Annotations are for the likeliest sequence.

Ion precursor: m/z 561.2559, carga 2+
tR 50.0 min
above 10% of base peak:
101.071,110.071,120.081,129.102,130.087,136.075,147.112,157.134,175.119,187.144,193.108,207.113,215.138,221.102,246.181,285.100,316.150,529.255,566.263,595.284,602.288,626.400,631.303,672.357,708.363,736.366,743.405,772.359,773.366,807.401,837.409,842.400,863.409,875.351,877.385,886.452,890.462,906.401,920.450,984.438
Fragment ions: 175.119 y1 +R | 595.284 y5 | 708.363 y6 +I | 837.409 y7 +E | 984.438 y8 +M[Oxidation] | 285.100 b2 +HM[Oxidation] | 920.450 y8-CH4SO | 221.102 b2-CH4SO | 529.255 prec-CH4SO 2+ | 110.071 Imm-H | 120.081 Imm-F
Leading candidate: HM[Oxidation]EIGESFR
Confidence: high
Formula: C47H72N14O16S; Calculated monoisotopic mass: 1120.4971 Da; Precursor mass error: +0.1 ppm; Bond coverage: 5 of 8; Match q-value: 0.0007

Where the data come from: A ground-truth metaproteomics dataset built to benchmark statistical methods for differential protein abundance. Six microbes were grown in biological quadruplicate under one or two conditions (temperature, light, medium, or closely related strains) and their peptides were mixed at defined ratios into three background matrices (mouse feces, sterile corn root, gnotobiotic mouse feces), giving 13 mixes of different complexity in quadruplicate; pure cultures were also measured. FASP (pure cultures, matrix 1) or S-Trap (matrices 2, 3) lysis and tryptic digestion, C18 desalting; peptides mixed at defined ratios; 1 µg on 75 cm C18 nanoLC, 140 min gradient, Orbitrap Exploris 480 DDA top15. The peptides result from digestion with trypsin. The fragmentation method was HCD, and the measurements were made on Orbitrap Exploris 480.